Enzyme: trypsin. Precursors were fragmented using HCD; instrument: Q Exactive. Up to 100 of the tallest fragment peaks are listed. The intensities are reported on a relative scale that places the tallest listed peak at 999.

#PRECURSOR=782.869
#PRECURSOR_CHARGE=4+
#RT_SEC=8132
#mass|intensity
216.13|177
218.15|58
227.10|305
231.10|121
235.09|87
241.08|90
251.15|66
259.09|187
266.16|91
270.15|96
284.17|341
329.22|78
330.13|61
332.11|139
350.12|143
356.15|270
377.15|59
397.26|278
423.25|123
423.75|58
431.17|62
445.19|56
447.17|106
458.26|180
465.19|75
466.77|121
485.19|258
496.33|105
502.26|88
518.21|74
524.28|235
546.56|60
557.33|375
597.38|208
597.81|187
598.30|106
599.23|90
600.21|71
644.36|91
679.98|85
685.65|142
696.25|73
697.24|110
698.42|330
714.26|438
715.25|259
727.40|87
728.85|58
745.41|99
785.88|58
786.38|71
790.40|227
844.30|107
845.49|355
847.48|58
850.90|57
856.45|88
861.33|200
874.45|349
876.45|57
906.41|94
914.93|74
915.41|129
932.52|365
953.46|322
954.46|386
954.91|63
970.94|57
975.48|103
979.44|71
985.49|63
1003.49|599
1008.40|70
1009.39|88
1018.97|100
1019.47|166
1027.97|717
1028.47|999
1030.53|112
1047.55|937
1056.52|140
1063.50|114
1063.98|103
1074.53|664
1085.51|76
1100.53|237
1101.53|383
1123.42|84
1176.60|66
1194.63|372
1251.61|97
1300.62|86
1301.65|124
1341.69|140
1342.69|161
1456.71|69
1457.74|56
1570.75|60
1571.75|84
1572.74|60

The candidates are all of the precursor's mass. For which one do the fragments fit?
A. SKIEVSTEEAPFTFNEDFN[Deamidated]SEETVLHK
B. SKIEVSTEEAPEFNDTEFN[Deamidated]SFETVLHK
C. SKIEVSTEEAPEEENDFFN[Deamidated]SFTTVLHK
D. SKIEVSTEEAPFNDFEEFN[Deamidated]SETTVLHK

Answer: C (SKIEVSTEEAPEEENDFFN[Deamidated]SFTTVLHK).

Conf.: high, 99%
Fragment annotation:
- b2, 216.13
- int PE, 227.10
- int TE, 231.10
- int EE-H2O, 241.08
- int LH, 251.15
- int EE, 259.09
- y2-H2O, 266.16
- y2, 284.17
- b3, 329.22
- int EEA, 330.13
- int PEE, 356.15
- int NDF, 377.15
- y3, 397.26
- y7 2+, 423.25
- int STEE, 447.17
- b4, 458.26
- y8 2+, 466.77
- int PEEE, 485.19
- y4, 496.33
- b9 2+, 502.26
- y9 2+, 524.28
- b5, 557.33
- y5, 597.38
- y10 2+, 597.81
- int PEEEN, 599.23
- b6, 644.36
- y17 3+, 685.65
- y6, 698.42
- int PEEEND, 714.26
- b7-H2O, 727.40
- b7, 745.41
- y13 2+, 785.88
- y13 2+ M+1, 786.38
- y7, 845.49
- b8, 874.45
- y15-NH3 2+, 906.41
- y15 2+, 914.93
- y8, 932.52
- y16-NH3 2+, 970.94
- y16 2+, 979.44
- b9-H2O, 985.49
- b9, 1003.49
- y17-H2O 2+, 1018.97
- y17-NH3 2+, 1019.47
- y17 2+, 1027.97
- y17 2+ M+1, 1028.47
- y9-NH3, 1030.53
- y9, 1047.55
- b10-H2O, 1056.52
- y18 2+, 1063.50
- b10, 1074.53
- y10-H2O, 1176.60
- y10, 1194.63
- b12, 1300.62
- y11, 1341.69
- y11 M+1, 1342.69
- y12, 1456.71
- y13, 1570.75
- y13 M+1, 1571.75